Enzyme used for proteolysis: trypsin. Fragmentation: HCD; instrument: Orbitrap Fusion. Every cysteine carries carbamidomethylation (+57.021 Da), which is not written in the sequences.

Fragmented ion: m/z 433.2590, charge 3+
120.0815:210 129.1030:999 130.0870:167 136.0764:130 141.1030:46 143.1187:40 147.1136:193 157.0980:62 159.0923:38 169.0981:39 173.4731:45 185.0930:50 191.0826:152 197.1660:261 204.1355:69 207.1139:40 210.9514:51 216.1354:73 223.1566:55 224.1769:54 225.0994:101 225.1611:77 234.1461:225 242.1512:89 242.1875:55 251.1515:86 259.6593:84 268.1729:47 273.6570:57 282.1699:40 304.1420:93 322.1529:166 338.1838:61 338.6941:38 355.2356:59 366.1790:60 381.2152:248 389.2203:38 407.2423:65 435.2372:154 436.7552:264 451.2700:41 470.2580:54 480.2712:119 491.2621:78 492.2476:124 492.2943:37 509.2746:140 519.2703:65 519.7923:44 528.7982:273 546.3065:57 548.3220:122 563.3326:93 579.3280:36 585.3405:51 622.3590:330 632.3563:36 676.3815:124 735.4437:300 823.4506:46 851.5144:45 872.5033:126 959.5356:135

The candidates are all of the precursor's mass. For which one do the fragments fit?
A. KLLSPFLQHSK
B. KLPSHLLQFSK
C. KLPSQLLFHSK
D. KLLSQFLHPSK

The answer is B. Matches among the b and y ions: 5 for A, 15 for B, 9 for C and 5 for D.

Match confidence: 99%
Fragment matches:
| m/z | ion |
|---|---|
| 147.1136 | y1+ |
| 234.1461 | y2+ |
| 381.2152 | y3+ |
| 509.2746 | y4+ |
| 622.3590 | y5+ |
| 735.4437 | y6+ |
| 872.5033 | y7+ |
| 436.7552 | y7++ |
| 959.5356 | y8+ |
| 480.2712 | y8++ |
| 528.7982 | y9++ |
| 585.3405 | y10++ |
| 242.1875 | b2+ |
| 563.3326 | b5+ |
| 282.1699 | b5++ |
| 129.1030 | y1-H2O+ |
| 130.0870 | y1-NH3+ |
| 216.1354 | y2-H2O+ |
| 491.2621 | y4-H2O+ |
| 492.2476 | y4-NH3+ |
| 519.7923 | y9-H2O++ |
| 224.1769 | b2-H2O+ |
| 225.1611 | b2-NH3+ |
| 546.3065 | b5-NH3+ |
| 273.6570 | b5-NH3++ |
| 157.0980 | int. PS-CO |
| 185.0930 | int. PS |
| 223.1566 | int. HL-CO |
| 225.0994 | int. SH |
| 242.1512 | int. LQ |
| 251.1515 | int. HL |
| 304.1420 | int. PSH-H2O |
| 322.1529 | int. PSH |
| 338.1838 | int. SHL |
| 355.2356 | int. LLQ |
| 389.2203 | int. LQF |
| 435.2372 | int. LPSH |
| 451.2700 | int. SHLL |
| 492.2943 | int. HLLQ |
| 548.3220 | int. PSHLL |
| 676.3815 | int. PSHLLQ |
| 120.0815 | F immonium |